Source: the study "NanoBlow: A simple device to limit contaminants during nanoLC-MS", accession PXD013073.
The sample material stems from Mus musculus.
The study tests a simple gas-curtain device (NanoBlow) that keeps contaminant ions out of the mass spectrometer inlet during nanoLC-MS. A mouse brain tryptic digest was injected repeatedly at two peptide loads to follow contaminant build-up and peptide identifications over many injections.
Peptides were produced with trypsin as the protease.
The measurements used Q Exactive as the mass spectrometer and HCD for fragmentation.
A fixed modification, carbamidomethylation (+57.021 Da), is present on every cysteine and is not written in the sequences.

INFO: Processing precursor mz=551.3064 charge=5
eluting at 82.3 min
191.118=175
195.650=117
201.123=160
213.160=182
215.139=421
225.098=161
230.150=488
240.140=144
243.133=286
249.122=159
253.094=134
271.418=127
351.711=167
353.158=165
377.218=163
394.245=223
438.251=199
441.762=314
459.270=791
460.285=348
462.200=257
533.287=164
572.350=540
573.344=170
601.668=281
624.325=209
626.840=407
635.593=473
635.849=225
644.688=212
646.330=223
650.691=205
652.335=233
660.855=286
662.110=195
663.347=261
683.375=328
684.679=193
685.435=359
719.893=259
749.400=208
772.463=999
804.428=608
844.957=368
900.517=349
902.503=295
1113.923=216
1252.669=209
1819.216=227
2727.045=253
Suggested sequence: ITKFENAFLSHVISQHQSLLGNIR [0.90]
Mods: none | Elemental formula: C124H198N36O35 | Mass error: +4.9 ppm | Share of listed intensity explained: 51% | Source protein: ATP synthase F(1) complex subunit alpha, mitochondrial (Atp5f1a, Q03265) | Residues: 504-527 | Precursor neutral mass: 2751.496 Da | Order taken from the database: I1-T2, K3-A7, F8-L9, S10-V12, S14-H16, G21-R24
Assignments: 772.463 y7+; 459.270 y4+; 804.428 b7+; 572.350 y5+; 230.150 internal-TK; 215.139 b2+; 626.840 y11++; 844.957 y15++; 685.435 y6+; 900.517 y8+; 683.375 y12++; 441.762 y8-H2O++; 462.200 internal-FENA; 1252.669 y11+; 213.160 internal-VI; 353.158 internal-SQH; 377.218 internal-TKF; 225.098 internal-SH; 201.123 internal-LS